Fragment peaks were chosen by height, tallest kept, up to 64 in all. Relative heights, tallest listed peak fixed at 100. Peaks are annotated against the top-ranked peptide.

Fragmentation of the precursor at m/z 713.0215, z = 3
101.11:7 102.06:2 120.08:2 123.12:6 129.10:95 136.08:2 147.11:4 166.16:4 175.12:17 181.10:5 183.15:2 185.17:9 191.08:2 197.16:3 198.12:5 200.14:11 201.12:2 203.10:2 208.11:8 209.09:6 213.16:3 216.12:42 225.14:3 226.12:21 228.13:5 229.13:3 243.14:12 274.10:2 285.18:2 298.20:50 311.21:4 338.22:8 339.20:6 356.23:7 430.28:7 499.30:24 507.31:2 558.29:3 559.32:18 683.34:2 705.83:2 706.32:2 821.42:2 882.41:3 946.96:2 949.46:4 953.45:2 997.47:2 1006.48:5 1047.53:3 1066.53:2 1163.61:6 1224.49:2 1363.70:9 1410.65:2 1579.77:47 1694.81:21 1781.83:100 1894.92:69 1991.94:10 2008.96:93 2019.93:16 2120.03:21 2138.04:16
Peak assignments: 175.12 (y1+ +R), 430.28 (y4+ +AIA), 559.32 (y5+ +E), 821.42 (y7+ +FD), 1163.61 (y10+ +VSR), 1363.70 (y12+ +AE), 1579.77 (y14+ +SE), 1694.81 (y15+ +D), 1781.83 (y16+ +S), 1894.92 (y17+ +I), 2008.96 (y18+ +N), 243.14 (b2+ +KN), 356.23 (b3+ +I), 558.29 (b5+ +SD), 229.13 (y2-NH3+), 1047.53 (y9-NH3+), 882.41 (y16-H2O++), 1991.94 (y18-NH3+), 225.14 (b2-H2O+), 226.12 (b2-NH3+), 338.22 (b3-H2O+), 339.20 (b3-NH3+), 101.11 (a1+), 200.14 (internal NI-CO), 201.12 (internal IS), 228.13 (internal NI), 102.06 (imm. E), 120.08 (imm. F)
Top candidate: KNISDSEAEVSRFDEAIAR
Conf.: firm
Could also be: none
Mods: none; Elemental formula: C89H145N27O34; Theoretical neutral mass: 2136.0447 Da; Bond coverage: 11 of 18; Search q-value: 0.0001; From protein: Phosphoenolpyruvate-protein phosphotransferase (ptsI, P08838); Measured neutral mass: 2136.043 Da

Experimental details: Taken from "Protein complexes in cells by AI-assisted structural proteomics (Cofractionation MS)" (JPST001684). The sample was taken from Bacillus subtilis subsp. subtilis str. 168. Experimental condition: strain: 168. Proteins were digested with trypsin. Acquisition instrument: Q Exactive.